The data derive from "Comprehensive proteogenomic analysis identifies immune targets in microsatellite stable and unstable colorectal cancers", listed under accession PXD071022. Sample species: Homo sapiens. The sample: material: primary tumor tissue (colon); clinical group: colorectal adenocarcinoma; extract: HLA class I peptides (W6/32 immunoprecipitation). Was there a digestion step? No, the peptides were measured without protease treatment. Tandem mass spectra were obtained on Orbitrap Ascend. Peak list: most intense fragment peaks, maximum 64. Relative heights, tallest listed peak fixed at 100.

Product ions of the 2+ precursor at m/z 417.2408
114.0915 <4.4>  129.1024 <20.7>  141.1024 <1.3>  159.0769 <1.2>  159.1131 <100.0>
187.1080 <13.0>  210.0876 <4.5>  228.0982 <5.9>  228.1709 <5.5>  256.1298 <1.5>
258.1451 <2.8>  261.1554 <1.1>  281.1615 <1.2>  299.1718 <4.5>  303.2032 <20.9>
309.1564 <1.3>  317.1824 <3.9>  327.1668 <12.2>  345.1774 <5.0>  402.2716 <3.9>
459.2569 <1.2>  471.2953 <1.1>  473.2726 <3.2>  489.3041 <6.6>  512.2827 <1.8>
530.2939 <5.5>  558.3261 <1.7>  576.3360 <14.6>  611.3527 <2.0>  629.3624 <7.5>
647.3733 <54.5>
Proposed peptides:
1. SVASSVKGV	99%
Mods: none | Monoisotopic mass: 832.4654 Da | Intensity explained: 81% | Cleavages seen: 5 of 8 | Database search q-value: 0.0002 | Source protein: Dehydrogenase/reductase SDR family member 6 (BDH2, Q9BUT1) | Residues: 133-141 | Measured neutral mass: 832.467 Da
Peak assignments:
114.0915 <4.4> [none]  129.1024 <20.7> [none]  141.1024 <1.3> [none]  159.0769 <1.2> [int(AS)]  159.1131 <100.0> [a2]
187.1080 <13.0> [b2]  210.0876 <4.5> [none]  228.0982 <5.9> [none]  228.1709 <5.5> [int(VK)]  256.1298 <1.5> [none]
258.1451 <2.8> [b3]  261.1554 <1.1> [none]  281.1615 <1.2> [none]  299.1718 <4.5> [none]  303.2032 <20.9> [y3]
309.1564 <1.3> [none]  317.1824 <3.9> [a4]  327.1668 <12.2> [b4-H2O]  345.1774 <5.0> [b4]  402.2716 <3.9> [y4]
459.2569 <1.2> [none]  471.2953 <1.1> [y5-H2O]  473.2726 <3.2> [none]  489.3041 <6.6> [y5]  512.2827 <1.8> [none]
530.2939 <5.5> [none]  558.3261 <1.7> [y6-H2O]  576.3360 <14.6> [y6]  611.3527 <2.0> [none]  629.3624 <7.5> [y7-H2O]
647.3733 <54.5> [y7]